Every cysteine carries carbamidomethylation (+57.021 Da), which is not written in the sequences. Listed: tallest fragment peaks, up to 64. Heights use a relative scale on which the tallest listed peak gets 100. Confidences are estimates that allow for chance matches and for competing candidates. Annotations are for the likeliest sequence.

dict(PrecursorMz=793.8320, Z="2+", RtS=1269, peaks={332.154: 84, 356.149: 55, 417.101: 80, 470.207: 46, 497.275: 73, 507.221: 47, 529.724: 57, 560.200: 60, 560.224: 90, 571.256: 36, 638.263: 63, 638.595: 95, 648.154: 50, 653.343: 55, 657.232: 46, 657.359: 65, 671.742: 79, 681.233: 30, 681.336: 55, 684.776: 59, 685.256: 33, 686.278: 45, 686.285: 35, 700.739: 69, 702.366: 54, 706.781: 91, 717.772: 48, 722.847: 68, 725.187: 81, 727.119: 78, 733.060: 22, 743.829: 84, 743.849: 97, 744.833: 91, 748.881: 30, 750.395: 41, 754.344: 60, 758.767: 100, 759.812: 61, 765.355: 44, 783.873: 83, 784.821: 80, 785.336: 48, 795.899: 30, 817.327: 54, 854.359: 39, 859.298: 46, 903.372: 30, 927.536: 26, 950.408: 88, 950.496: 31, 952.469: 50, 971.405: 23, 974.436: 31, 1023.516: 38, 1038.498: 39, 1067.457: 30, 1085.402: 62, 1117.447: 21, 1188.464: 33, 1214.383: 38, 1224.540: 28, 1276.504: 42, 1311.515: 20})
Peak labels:
b3: 470.207
b4: 571.256
y9-H2O++: 671.742
b5: 686.278
prec-H3PO4++: 744.833
prec-H2O++: 784.821
b7: 1085.402
y8: 1117.447
b9: 1311.515
Match: LLY[Phospho]TDRY[Phospho]PEEK
Estimated confidence: probable, 90%
Alternative assignments: none found
Formula: C65H101N15O27P2
Calculated mass: 1585.6467 Da
Precursor error: +1.8 ppm
Explained intensity: 14%
Bonds covered: 5 of 10
Order taken from the database: L1-Y3, R6-Y7, P8-E9, E10-K11

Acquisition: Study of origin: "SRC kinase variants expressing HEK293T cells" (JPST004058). Species: Homo sapiens. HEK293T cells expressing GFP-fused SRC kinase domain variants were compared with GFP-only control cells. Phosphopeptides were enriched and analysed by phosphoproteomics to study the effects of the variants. Recorded for this sample: strain: HEK293T; material: cell lysate; extract: TiO2 phosphopeptide enrichment. Protease for the digest: trypsin.